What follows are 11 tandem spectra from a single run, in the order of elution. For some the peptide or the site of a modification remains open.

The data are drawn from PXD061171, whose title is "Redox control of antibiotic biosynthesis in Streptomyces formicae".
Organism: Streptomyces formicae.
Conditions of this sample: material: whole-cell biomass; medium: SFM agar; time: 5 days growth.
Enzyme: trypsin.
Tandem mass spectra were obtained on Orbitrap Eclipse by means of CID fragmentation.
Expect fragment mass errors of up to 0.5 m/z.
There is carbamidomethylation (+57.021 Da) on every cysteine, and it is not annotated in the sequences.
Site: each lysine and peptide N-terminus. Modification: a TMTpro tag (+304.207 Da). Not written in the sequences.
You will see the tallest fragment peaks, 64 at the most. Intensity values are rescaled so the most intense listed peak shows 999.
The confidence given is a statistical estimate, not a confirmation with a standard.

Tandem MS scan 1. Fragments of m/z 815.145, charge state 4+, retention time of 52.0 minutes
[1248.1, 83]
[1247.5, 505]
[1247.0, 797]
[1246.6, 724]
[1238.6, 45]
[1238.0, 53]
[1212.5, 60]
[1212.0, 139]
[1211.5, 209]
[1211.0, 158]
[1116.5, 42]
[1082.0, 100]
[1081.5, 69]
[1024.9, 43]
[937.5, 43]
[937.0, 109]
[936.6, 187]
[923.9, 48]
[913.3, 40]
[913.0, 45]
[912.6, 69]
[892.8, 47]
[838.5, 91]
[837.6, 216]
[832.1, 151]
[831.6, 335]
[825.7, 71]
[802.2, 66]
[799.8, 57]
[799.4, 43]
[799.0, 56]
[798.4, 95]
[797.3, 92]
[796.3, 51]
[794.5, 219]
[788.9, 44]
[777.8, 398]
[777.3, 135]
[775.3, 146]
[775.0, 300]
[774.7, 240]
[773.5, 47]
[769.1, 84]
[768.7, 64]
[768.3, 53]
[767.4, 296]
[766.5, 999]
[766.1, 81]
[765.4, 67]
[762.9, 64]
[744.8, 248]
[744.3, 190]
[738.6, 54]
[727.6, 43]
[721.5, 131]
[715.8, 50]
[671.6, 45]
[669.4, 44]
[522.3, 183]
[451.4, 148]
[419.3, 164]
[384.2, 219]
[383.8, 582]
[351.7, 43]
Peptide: YDAANHHVISNASCTTN[+0.9840]CVAPM[+15.9949]AK
Reliability: 70%
Other contenders: YDAANHHVISN[+0.9840]ASCTTNCVAPM[+15.9949]AK (10%); YDAAN[+0.9840]HHVISNASCTTNCVAPM[+15.9949]AK (10%)
Organism: Streptomyces formicae
Precursor neutral mass: 3256.551 Da
Explained peaks, assuming the first:
451.4  y1
522.3  y2
669.4  y3
766.5  y4
383.8  y4^2
837.6  y5
419.3  y5^2
936.6  y6
1081.5  b17^2
721.5  b17^3
775.0  b18^3
1211.0  b19^2
1247.0  b20^2
767.4  y4 iso1
838.5  y5 iso1

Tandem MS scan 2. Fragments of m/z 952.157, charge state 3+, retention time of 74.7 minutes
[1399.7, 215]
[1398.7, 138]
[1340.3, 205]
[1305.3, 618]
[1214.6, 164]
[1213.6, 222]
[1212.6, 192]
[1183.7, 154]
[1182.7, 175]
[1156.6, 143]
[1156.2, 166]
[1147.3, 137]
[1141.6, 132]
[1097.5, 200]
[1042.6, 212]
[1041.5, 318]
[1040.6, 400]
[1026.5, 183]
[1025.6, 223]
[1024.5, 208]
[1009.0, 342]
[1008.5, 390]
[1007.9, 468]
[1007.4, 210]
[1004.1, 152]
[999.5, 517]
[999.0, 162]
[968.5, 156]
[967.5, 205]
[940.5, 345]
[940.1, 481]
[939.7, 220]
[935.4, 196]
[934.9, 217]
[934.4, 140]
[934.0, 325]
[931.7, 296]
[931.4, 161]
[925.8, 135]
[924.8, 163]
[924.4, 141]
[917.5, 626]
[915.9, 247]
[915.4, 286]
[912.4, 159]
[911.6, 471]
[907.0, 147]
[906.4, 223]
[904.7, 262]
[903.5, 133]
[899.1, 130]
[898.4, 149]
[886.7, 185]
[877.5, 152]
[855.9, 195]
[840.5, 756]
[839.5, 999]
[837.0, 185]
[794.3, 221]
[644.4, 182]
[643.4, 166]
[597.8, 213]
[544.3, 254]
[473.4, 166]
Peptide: GADM[+15.9949]VFVTAGEGGGTGTGGAPVVANIAR via the M+2 peak
Reliability: 90%
Organism: Streptomyces formicae
Precursor neutral mass: 2853.449 Da (M+2 peak)
Explained peaks:
473.4  y4
544.3  y5
643.4  y6
839.5  y8
967.5  y10
1024.5  y11
1182.7  y13
907.0  y21^2
794.3  b5
1040.6  b7
1141.6  b8
1212.6  b9
1398.7  b11
1007.9  b20^2
968.5  y10 iso1
1041.5  b7 iso1
1183.7  y13 iso1

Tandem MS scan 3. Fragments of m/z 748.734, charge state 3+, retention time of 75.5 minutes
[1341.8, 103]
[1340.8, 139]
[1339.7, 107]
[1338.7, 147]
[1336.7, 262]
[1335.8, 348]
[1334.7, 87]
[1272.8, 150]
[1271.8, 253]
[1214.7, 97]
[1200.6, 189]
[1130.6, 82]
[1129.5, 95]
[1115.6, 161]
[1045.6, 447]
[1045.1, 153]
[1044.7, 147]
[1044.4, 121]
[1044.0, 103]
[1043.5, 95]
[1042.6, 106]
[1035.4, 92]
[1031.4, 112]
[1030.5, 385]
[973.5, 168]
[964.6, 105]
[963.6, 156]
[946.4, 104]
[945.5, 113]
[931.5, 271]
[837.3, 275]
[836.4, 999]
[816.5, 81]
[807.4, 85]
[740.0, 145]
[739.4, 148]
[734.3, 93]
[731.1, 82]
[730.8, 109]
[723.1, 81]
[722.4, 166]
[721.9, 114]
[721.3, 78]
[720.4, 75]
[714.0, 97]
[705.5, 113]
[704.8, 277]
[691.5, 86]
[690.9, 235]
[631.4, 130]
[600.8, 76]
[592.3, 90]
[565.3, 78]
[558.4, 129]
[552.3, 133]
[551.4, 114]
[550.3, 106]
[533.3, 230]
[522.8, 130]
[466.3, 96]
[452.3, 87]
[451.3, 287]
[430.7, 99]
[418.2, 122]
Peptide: LNVN[+0.9840]GGAIAVGHPFGMTGAR
Reliability: 90%
Other contenders: LN[+0.9840]VNGGAIAVGHPFGMTGAR (5%)
Organism: Streptomyces formicae
Precursor neutral mass: 2243.180 Da
Explained peaks, assuming the first:
592.3  y6
739.4  y7
836.4  y8
973.5  y9
1030.5  y10
1129.5  y11
565.3  y11^2
1200.6  y12
600.8  y12^2
807.4  y17^2
631.4  b3
931.5  b7
1044.7  b8
1115.6  b9
1214.7  b10
1271.8  b11
704.8  b12^2
837.3  y8 iso1
1031.4  y10 iso1
1130.6  y11 iso1
1272.8  b11 iso1

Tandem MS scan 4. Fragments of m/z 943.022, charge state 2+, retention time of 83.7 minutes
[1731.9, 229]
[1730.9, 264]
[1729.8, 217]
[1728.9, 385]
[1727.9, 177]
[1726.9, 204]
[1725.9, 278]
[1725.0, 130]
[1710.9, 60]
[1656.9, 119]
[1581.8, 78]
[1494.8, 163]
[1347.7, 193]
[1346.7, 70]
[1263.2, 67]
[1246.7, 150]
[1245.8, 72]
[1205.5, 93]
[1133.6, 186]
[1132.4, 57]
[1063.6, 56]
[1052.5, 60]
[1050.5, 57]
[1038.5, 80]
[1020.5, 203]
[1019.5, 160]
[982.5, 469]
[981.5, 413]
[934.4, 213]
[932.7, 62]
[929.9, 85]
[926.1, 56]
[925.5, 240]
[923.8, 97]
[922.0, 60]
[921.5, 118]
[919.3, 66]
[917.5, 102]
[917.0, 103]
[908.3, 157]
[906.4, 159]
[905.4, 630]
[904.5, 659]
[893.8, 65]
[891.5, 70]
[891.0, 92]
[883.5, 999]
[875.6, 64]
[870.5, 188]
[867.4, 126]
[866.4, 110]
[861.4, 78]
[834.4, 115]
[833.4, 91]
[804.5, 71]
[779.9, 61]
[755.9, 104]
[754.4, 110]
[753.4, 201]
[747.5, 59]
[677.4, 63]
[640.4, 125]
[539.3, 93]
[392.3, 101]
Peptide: SFTLLN[+0.9840]ASGGSLGTVR
Reliability: 99%
Organism: Streptomyces formicae
Precursor neutral mass: 1884.029 Da
Explained peaks:
833.4  y9
904.5  y10
1019.5  y11
1132.4  y12
1245.8  y13
1346.7  y14
747.5  y15^2
392.3  b1
539.3  b2
640.4  b3
753.4  b4
866.4  b5
981.5  b6
1052.5  b7
1710.9  b15
754.4  b4 iso1

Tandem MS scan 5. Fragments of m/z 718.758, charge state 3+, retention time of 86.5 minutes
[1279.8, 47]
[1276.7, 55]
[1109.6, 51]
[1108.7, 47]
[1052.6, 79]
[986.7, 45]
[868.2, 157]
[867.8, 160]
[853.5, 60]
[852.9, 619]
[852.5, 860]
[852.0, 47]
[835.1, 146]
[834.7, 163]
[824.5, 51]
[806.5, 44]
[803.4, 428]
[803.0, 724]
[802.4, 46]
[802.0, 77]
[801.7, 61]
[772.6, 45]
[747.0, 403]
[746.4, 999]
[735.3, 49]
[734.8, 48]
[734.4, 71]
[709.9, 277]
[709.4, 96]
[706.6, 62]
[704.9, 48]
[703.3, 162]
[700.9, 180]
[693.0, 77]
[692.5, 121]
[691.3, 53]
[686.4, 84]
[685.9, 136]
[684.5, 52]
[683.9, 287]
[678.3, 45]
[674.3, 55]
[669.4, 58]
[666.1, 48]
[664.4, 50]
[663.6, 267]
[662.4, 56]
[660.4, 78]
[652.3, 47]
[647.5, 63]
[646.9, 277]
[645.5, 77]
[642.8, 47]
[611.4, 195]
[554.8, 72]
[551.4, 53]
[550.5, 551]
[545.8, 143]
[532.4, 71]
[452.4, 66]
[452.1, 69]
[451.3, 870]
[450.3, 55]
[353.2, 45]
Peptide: GDGTTTATVLAQALVK
Reliability: 90%
Organism: Streptomyces formicae
Precursor neutral mass: 2153.252 Da
Termini: one end was not made by the enzyme
Explained peaks:
451.3  y1
550.5  y2
663.6  y3
734.8  y4
709.9  y11^2
1108.7  b9
611.4  b10^2
646.9  b11^2
746.4  b13^2
803.0  b14^2
852.5  b15^2
532.4  y2-H2O
645.5  y3-H2O
700.9  y11-H2O^2
545.8  b9-H2O^2
551.4  y2 iso1
664.4  y3 iso1

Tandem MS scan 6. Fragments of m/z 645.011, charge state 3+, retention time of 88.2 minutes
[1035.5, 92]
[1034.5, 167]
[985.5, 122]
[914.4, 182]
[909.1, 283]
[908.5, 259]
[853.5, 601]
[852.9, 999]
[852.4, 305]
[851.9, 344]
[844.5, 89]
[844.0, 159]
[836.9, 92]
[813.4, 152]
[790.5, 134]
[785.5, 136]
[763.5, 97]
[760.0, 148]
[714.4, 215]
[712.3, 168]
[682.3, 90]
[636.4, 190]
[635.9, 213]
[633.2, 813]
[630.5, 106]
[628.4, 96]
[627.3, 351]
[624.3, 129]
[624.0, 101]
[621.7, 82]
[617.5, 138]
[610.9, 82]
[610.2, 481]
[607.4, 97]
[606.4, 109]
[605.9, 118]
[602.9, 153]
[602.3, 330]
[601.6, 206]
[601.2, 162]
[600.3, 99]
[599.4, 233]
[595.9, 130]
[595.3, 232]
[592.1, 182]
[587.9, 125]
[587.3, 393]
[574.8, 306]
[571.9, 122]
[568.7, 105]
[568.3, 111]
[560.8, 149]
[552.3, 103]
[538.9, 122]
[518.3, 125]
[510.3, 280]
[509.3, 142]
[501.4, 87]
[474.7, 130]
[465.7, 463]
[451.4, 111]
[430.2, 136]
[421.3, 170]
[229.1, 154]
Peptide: GITITSAATTCHWPL
Reliability: 90%
Organism: Streptomyces formicae
Precursor neutral mass: 1932.011 Da
Termini: one end was not made by the enzyme
Explained peaks:
229.1  y2
552.3  y4
712.3  y5
813.4  y6
914.4  y7
985.5  y8
790.5  b5
510.3  b8^2
560.8  b9^2
760.0  b12^2
852.9  b13^2
465.7  b7-H2O^2
602.3  b10-H2O^2

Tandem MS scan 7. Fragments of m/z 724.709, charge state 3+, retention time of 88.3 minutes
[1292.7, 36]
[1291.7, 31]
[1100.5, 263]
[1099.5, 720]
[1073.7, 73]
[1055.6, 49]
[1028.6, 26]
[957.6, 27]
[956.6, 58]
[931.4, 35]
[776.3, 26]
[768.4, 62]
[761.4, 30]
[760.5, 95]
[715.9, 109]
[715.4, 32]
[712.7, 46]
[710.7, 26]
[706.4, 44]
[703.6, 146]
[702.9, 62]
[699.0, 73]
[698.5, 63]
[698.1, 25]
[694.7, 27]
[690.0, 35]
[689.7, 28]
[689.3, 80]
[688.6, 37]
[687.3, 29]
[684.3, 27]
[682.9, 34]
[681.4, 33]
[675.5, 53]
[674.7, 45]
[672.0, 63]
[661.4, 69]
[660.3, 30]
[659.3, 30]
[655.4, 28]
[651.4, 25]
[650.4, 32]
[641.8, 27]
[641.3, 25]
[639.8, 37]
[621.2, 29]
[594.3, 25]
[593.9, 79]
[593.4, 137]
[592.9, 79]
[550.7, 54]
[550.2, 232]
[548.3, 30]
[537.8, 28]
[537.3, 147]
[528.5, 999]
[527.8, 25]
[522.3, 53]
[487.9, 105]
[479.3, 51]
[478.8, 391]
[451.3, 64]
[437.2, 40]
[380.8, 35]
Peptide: VADAVITVPAYFN[+0.9840]DSER
Reliability: 85%
Organism: Streptomyces formicae
Precursor neutral mass: 2171.105 Da
Explained peaks:
621.2  y5
768.4  y6
931.4  y7
1099.5  y9
550.2  y9^2
650.4  y11^2
661.4  b4
760.5  b5
487.9  b7^2
1073.7  b8
537.3  b8^2
702.9  b11^2
956.6  b7-H2O
528.5  b8-H2O^2
761.4  b5 iso1
957.6  b7-H2O iso1
1100.5  y9 iso1

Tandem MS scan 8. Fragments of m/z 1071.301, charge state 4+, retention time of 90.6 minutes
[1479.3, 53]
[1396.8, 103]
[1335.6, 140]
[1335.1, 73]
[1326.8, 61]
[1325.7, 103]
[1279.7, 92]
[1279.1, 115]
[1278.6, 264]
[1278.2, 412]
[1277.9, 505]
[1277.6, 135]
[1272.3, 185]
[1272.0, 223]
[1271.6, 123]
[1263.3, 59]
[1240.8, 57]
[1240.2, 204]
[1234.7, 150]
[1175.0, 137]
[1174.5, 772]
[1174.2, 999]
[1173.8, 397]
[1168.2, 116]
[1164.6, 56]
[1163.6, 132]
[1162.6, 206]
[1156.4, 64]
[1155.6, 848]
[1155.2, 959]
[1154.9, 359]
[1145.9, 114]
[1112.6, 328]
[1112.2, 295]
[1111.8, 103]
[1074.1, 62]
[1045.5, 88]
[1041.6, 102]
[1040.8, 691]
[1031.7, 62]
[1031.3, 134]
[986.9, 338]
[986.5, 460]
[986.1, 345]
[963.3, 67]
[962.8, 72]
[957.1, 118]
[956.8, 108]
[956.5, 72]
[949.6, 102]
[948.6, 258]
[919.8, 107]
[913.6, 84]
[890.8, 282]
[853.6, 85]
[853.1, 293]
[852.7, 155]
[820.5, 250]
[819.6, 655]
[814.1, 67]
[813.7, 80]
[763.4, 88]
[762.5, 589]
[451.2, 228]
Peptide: VLDSAIANAAHNYDHSDASSLVISEAYVDEGPTLK via the M+1 peak
Reliability: 85%
Organism: Streptomyces formicae
Precursor neutral mass: 4281.175 Da (M+1 peak)
Explained peaks:
451.2  y1
762.5  y4
819.6  y5
948.6  y6
1162.6  y8
1325.7  y9
1396.8  y10
1278.6  b22^2
853.1  b22^3
1335.6  b23^2
890.8  b23^3
919.8  b24^3
962.8  b25^3
986.5  b26^3
1112.2  b29^3
1155.2  b30^3
1174.2  b31^3
1240.2  b33^3
1277.9  b34^3
763.4  y4 iso1
820.5  y5 iso1
949.6  y6 iso1
1163.6  y8 iso1
1326.8  y9 iso1

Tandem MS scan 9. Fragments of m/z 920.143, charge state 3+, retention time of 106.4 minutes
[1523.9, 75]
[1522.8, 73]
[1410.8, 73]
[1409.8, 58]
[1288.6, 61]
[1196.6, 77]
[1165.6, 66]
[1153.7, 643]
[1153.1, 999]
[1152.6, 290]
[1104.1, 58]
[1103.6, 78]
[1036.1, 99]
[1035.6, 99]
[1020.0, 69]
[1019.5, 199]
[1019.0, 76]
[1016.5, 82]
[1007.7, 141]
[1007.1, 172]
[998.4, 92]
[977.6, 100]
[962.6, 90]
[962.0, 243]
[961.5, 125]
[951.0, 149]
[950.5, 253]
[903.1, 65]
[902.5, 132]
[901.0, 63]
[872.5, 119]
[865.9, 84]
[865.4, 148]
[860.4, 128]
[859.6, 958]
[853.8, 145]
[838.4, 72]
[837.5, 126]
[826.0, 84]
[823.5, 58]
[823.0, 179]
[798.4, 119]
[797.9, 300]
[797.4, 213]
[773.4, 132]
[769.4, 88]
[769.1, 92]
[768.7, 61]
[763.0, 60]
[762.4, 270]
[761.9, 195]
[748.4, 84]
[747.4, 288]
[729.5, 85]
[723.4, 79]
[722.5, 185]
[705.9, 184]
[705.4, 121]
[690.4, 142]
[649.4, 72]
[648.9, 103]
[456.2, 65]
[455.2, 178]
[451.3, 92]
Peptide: FTSQAASGLEIIANDVDPAVSTTF
Reliability: 90%
Organism: Streptomyces formicae
Precursor neutral mass: 2757.407 Da
Termini: one end was not made by the enzyme
Explained peaks:
455.2  y4
722.5  y7
837.5  y8
1165.6  y11
1409.8  b11
1522.8  b12
762.4  b12^2
797.9  b13^2
961.5  b16^2
1019.5  b17^2
1152.6  b20^2
903.1  b15-H2O^2
456.2  y4 iso1
723.4  y7 iso1
838.4  y8 iso1
1523.9  b12 iso1

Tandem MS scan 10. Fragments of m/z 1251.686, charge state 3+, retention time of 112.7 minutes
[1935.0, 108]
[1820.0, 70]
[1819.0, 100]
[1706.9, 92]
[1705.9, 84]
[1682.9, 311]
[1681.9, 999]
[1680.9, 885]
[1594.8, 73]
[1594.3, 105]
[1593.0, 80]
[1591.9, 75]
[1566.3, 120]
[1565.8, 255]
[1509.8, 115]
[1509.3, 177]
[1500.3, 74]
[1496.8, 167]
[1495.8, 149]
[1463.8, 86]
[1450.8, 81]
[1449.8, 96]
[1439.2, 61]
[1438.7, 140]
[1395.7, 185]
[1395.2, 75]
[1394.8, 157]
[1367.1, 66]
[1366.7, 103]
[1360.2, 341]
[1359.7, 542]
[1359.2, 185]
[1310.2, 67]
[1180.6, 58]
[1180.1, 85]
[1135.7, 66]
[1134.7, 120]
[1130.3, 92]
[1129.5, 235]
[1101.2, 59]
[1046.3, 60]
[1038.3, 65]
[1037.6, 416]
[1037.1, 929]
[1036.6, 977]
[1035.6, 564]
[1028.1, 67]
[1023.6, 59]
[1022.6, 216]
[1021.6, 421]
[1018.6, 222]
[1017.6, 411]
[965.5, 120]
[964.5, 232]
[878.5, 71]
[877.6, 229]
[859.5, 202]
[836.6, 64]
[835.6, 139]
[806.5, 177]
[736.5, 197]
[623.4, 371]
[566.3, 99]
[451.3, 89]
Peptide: VVGFVASAPDFTGQPGVIN[+0.9840]GASELLGEVLGDK
Reliability: 80%
Other contenders: VVGFVASAPDFTGQ[+0.9840]PGVINGASELLGEVLGDK (10%)
Organism: Streptomyces formicae
Precursor neutral mass: 3752.036 Da
Explained peaks, assuming the first:
451.3  y1
566.3  y2
623.4  y3
736.5  y4
835.6  y5
964.5  y6
1021.6  y7
1134.7  y8
1463.8  y11
1591.9  y13
1037.1  y18^2
1129.5  y20^2
1359.7  y24^2
1438.7  y26^2
806.5  b5
877.6  b6
1035.6  b8
1394.8  b11
1495.8  b12
1680.9  b14
1310.2  b24^2
1366.7  b25^2
1509.3  b28^2
1565.8  b29^2
1594.3  b30^2
1028.1  y18-H2O^2
859.5  b6-H2O
1017.6  b8-H2O
1500.3  b28-H2O^2
1180.1  y21^2 or b22-H2O^2
836.6  y5 iso1
878.5  b6 iso1
965.5  y6 iso1
1018.6  b8-H2O iso1
1022.6  y7 iso1
1135.7  y8 iso1
1496.8  b12 iso1
1593.0  y13 iso1
1681.9  b14 iso1

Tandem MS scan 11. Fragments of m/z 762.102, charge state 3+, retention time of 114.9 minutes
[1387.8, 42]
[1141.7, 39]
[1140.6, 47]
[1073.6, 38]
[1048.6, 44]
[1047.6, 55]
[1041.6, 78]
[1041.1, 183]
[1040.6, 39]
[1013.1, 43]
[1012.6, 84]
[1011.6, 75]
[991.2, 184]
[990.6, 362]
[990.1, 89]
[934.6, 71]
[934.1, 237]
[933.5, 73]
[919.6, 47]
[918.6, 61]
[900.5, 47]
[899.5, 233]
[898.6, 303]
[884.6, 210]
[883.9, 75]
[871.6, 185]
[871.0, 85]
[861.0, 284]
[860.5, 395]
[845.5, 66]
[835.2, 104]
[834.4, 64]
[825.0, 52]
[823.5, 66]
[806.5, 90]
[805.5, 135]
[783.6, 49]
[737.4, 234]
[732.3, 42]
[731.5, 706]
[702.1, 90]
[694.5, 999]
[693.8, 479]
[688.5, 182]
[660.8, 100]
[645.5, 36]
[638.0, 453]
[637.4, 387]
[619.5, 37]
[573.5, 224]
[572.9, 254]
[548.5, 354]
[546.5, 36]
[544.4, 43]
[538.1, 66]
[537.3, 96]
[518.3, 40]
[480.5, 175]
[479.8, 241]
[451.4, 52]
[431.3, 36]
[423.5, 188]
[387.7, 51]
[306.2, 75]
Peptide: AAVVEAIDAEIPLAVVITEG
Reliability: 90%
Organism: Streptomyces formicae
Precursor neutral mass: 2283.284 Da
Termini: one end was not made by the enzyme
Explained peaks:
306.2  y3
688.5  y7
898.6  y9
1011.6  y10
1140.6  y11
546.5  b3
645.5  b4
845.5  b6
423.5  b6^2
479.8  b7^2
1073.6  b8
537.3  b8^2
572.9  b9^2
637.4  b10^2
693.8  b11^2
834.4  b14^2
933.5  b16^2
990.1  b17^2
1041.1  b18^2
783.6  y8-H2O
1141.7  y11 iso1